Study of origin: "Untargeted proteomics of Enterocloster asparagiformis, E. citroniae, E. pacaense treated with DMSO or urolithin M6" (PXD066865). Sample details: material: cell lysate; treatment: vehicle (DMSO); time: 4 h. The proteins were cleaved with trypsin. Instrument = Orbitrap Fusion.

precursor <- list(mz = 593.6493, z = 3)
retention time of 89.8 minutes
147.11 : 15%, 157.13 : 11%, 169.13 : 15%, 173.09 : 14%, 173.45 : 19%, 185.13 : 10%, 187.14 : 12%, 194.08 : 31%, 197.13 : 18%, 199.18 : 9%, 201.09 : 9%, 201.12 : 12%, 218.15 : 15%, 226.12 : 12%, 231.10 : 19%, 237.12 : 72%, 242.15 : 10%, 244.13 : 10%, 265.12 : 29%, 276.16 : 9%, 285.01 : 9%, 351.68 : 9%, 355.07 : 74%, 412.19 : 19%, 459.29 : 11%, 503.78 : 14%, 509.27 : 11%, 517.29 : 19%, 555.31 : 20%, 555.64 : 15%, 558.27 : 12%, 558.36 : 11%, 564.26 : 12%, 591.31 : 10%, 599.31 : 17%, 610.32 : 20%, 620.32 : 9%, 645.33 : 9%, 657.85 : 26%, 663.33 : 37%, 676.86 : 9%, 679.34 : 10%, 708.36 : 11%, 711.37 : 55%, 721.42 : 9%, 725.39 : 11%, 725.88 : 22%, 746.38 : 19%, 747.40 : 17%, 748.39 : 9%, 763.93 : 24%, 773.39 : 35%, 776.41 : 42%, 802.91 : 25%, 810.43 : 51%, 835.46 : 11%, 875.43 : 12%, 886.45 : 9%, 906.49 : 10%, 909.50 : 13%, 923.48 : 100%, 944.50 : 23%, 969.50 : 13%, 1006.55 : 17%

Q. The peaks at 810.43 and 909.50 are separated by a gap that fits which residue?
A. The gap is 99.07, which matches valine (V), residue mass 99.07.

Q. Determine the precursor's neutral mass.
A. The m/z less the proton mass (1.00728), all multiplied by 3, is 1777.926 Da.

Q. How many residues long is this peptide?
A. Its length is 16 residues.

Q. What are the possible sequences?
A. LAEM(+15.99)LQAPVVTTYQAK
Posterior probability: 99%

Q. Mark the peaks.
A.
- 147.11: y1
- 218.15: y2
- 509.27: y4
- 610.32: y5
- 711.37: y6
- 810.43: y7
- 909.50: y8
- 1006.55: y9
- 503.78: y9(2+)
- 185.13: b2
- 773.39: b7
- 969.50: b9
- 201.12: y2-NH3
- 157.13: a2

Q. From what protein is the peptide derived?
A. Glyoxylate carboligase (ABID13_002831, A0AA41K554, Enterocloster citroniae), residues 223 to 238.

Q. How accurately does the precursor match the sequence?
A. Theory gives m/z 593.6501; the error is then -1.3 ppm.